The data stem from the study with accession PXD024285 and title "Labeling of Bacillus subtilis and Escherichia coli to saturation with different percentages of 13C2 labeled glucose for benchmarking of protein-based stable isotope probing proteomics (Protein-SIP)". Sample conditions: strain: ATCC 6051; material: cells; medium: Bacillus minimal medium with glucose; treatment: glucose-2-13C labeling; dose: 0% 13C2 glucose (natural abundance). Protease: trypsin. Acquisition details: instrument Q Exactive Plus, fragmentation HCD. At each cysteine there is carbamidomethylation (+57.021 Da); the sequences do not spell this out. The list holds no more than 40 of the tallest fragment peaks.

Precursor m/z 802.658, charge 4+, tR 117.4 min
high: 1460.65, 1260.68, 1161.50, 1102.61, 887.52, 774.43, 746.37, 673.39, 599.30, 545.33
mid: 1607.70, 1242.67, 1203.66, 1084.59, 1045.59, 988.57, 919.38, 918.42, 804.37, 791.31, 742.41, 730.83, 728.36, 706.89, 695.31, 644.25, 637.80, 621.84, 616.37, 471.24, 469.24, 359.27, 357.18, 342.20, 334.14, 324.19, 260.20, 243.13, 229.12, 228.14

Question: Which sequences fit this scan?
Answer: EIVEQFGDDQLDAFVAGIGTGGTITGAGEVLK [confident]

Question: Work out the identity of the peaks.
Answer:
260.20 y2 +LK
359.27 y3 +V
545.33 y5 +GE
616.37 y6 +A
673.39 y7 +G
774.43 y8 +T
887.52 y9 +I
988.57 y10 +T
1045.59 y11 +G
1102.61 y12 +G
1203.66 y13 +T
1260.68 y14 +G
243.13 b2 +EI
342.20 b3 +V
471.24 b4 +E
599.30 b5 +Q
746.37 b6 +F
918.42 b8 +GD
1161.50 b10 +DQ
1460.65 b13 +LDA
1084.59 y12-H2O
1242.67 y14-H2O
621.84 y14-H2O^2
706.89 y16-H2O^2
742.41 y17-H2O^2
324.19 b3-H2O
728.36 b6-H2O
228.14 internal-VAG
229.12 internal-VE
334.14 internal-DAF
357.18 internal-VEQ